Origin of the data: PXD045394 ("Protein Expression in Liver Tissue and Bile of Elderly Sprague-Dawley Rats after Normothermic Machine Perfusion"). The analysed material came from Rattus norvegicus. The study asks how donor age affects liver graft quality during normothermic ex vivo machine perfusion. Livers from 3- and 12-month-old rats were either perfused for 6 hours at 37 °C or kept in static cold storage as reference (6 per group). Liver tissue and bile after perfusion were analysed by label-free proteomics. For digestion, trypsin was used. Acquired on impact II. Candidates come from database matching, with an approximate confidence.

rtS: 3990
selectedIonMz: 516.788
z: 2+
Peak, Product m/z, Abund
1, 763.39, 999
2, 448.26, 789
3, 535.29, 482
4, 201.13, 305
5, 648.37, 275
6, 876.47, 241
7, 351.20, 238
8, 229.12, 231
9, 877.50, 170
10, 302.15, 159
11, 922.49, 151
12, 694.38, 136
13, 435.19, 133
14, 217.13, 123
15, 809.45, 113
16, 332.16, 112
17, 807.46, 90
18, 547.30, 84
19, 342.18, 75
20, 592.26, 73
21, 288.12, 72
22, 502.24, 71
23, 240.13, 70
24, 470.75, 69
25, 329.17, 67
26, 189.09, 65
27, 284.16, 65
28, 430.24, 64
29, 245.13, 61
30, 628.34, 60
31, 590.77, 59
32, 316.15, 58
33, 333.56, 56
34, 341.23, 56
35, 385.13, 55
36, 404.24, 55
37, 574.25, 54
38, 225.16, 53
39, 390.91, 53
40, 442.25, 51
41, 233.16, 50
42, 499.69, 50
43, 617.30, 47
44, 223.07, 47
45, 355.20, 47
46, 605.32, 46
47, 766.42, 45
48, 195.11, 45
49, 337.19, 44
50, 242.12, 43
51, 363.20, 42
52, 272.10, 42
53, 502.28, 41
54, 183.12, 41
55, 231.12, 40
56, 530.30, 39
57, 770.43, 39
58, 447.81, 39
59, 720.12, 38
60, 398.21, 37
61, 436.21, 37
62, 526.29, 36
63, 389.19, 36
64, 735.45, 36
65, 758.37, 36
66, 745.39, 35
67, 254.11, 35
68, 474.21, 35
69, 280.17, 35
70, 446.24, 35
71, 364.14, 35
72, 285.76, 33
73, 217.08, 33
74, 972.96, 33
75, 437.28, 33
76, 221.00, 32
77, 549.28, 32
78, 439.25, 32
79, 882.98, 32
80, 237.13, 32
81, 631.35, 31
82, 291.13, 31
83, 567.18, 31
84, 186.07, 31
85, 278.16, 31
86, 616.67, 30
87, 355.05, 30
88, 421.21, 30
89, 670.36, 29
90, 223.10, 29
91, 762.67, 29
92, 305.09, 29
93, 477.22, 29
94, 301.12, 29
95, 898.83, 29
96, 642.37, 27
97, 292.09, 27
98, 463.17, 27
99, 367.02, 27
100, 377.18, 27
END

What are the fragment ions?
{"351.20": "y3", "448.26": "y4", "535.29": "y5", "648.37": "y6", "763.39": "y7", "876.47": "y8", "631.35": "y6-NH3", "745.39": "y7-H2O", "430.24": "y8-NH3++", "302.15": "PFG internal", "332.16": "SPF internal"}

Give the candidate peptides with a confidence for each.
GVIDLSPFGK (99%)

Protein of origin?
Dimethylglycine dehydrogenase, mitochondrial (Dmgdh, Q63342), residues 523 to 532.

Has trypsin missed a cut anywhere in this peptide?
No.

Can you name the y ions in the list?
y3, y4, y5, y6, y7 and y8.

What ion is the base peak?
m/z: 763.39 | Ion: y7 | Description: the last 7 residues (DLSPFGK), charge 1+